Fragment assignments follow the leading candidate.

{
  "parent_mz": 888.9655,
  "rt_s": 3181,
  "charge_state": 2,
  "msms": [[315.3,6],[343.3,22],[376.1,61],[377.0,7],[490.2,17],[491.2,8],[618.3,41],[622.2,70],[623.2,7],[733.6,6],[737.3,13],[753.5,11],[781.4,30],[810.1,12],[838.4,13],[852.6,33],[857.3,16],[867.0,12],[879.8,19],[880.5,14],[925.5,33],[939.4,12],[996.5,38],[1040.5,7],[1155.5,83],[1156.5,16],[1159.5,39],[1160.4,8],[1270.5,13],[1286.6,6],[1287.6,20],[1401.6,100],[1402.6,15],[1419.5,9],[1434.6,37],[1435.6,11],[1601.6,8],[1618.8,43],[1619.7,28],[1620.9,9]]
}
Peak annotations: a1 = 315.3, b1 = 343.3, y1 = 376.1, y1 M+1 = 377.0, b2 = 490.2, b3 = 618.3, y3 = 622.2, y3 M+1 = 623.2, y4 = 737.3, a4 = 753.5, b4 = 781.4, y5 = 838.4, b5 = 852.6, precursor-H2O^2+ = 879.8, y6 = 925.5, b6 = 939.4, y7 = 996.5, b7 = 1040.5, b8 = 1155.5, b8 M+1 = 1156.5, y8 = 1159.5, y8 M+1 = 1160.4, y9-NH3 = 1270.5, b9 = 1286.6, y9 = 1287.6, b10 = 1401.6, b10 M+1 = 1402.6, y10 = 1434.6, y10 M+1 = 1435.6
Rank 1: (tmt)-LFQYASTDMDK(tmt)
Est. probability: 99%
Calculated mass: 1775.9170 Da
Matched intensity: 83%
Cleavages seen: 10 of 10
Measured neutral mass: 1775.916 Da
Residues whose order the peaks leave open: none

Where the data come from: In terms of species, the sample is from Homo sapiens. Conditions of this sample: material: nuclear lysate; extract: streptavidin enrichment of biotin-tagged chromatin proteins. The proteins underwent trypsin digestion. Measured on LTQ Orbitrap (CID). Expect fragment mass errors of up to 0.5 m/z.